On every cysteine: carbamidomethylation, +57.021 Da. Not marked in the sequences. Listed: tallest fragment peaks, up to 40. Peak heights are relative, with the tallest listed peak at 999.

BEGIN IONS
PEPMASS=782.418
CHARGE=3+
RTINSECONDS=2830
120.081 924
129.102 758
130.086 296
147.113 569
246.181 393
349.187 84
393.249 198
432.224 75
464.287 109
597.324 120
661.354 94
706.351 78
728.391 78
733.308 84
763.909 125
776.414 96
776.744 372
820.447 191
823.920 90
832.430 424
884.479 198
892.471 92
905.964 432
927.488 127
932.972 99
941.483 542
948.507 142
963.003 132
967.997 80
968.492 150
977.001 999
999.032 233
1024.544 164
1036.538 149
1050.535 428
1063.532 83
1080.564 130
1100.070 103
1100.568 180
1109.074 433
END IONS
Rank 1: KGYTQQLAFRQPSSAFAAFVK, 99%
Modified residues: none; Formula: C109H165N29O29; Theoretical neutral mass: 2344.2328 Da; Matched intensity: 95%; Cleavages seen: 17 of 20; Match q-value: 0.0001; Protein's organism: Homo sapiens; Neutral mass: 2344.232 Da; Order not fixed by the main ion series: F9-R10, S13-A15
What each peak is:
- 977.001: b18++
- 120.081: immonium F
- 129.102: y1-H2O
- 147.113: y1
- 941.483: b17++
- 1109.074: y20++
- 905.964: b16++
- 1050.535: b19++
- 832.430: b15++
- 246.181: y2
- 776.744: prec-NH3+++
- 130.086: y1-NH3
- 999.032: y18++
- 393.249: y3
- 884.479: y16++
- 820.447: y15++
- 1100.568: y20-NH3++
- 1024.544: y10
- 968.492: b18-NH3++
- 948.507: y17++
- 1080.564: y19++
- 927.488: y9
- 763.909: y14++
- 597.324: b10++
- 464.287: y4
- 1100.070: b20++
- 932.972: b17-NH3++
- 776.414: prec-H2O+++
- 661.354: b11++
- 823.920: b15-NH3++
- 349.187: b3
- 967.997: b18-H2O++
- 706.351: b6
- 728.391: y13++
- 432.224: b4-H2O

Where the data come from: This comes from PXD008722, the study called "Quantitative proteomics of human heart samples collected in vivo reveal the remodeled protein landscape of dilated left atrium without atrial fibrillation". The material is from Homo sapiens. The sample was digested using trypsin. Recorded with HCD fragmentation (instrument: Q Exactive).